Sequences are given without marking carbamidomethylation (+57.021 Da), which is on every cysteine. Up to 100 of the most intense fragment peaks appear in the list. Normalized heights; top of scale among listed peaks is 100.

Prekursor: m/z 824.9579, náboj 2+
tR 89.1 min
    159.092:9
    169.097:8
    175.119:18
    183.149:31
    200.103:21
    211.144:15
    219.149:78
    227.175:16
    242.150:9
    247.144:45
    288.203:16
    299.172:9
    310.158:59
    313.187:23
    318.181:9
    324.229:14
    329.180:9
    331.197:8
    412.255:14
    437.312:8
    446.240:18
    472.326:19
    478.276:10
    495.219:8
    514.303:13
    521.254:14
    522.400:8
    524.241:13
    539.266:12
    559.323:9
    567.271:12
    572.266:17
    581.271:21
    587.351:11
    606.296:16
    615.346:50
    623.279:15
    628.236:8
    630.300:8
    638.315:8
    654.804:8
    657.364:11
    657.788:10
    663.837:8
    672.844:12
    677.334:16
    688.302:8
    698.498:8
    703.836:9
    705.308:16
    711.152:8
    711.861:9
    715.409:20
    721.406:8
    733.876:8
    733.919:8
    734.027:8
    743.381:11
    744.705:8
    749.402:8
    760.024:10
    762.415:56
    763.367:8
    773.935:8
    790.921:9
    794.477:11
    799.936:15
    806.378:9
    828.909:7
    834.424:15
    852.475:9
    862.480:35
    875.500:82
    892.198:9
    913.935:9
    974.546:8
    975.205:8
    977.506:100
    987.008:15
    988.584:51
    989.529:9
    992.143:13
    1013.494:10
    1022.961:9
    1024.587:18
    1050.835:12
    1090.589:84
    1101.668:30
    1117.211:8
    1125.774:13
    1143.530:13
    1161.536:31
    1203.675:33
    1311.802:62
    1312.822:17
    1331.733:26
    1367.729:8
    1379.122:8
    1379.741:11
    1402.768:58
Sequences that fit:
#1 FVAQLLDFQDALLR [firm, 99%]
Modifications: none | Elemental formula: C77H121N19O21 | Monoisotopic mass: 1647.8984 Da | Error: +1.7 ppm | Species: Toxoplasma gondii | Precursor neutral mass: 1647.901 Da | Order taken from the database: F1-V2, A11-L12
Peak identities: y1 at 175.12, a2 at 219.15, b2 at 247.14, y2 at 288.20, int(VAQ) at 299.17, int(AQL) at 313.19, b3 at 318.18, int(VAQL) at 412.26, b4 at 446.24, y4 at 472.33, b5 at 559.32, y5 at 587.35, y11-H2O++ at 657.36, y6 at 715.41, y7 at 862.48, y8 at 977.51, y9 at 1090.59, y10 at 1203.68, y11 at 1331.73, y12 at 1402.77

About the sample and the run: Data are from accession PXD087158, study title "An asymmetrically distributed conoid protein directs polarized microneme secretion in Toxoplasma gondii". Organism(s): Toxoplasma gondii ME49. Sample conditions: extract: streptavidin enrichment of biotinylated proteins, in-gel tryptic digest. The proteins had been digested by trypsin.